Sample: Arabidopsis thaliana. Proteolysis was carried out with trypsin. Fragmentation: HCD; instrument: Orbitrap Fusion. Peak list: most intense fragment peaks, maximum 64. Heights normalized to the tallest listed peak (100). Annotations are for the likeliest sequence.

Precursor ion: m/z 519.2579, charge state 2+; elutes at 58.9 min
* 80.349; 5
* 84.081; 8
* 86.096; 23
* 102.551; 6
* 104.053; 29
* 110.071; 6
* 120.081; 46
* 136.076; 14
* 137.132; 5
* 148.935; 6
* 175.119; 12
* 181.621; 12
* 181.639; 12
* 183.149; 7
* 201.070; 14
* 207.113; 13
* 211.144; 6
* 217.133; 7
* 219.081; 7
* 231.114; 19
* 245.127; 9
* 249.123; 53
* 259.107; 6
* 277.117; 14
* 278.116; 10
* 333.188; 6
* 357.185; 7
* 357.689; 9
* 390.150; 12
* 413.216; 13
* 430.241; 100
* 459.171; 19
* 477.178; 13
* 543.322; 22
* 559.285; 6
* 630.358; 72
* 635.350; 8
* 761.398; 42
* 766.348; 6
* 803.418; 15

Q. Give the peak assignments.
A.
* 175.12 = y1 +R
* 333.19 = y3 +AS
* 430.24 = y4 +P
* 543.32 = y5 +L
* 630.36 = y6 +S
* 761.40 = y7 +M
* 277.12 = b2 +EF
* 245.13 = y2-NH3
* 413.22 = y4-NH3
* 207.11 = y4-NH3²⁺
* 259.11 = b2-H2O
* 390.15 = b3-H2O
* 477.18 = b4-H2O
* 249.12 = a2
* 183.15 = int(LP-CO)
* 201.07 = int(MS-H2O)
* 211.14 = int(LP)
* 219.08 = int(MS)
* 86.10 = Imm-L/I
* 104.05 = Imm-M
* 120.08 = Imm-F

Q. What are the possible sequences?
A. EFMSLPASR (confidence 0.99)

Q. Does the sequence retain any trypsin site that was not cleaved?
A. The peptide contains none.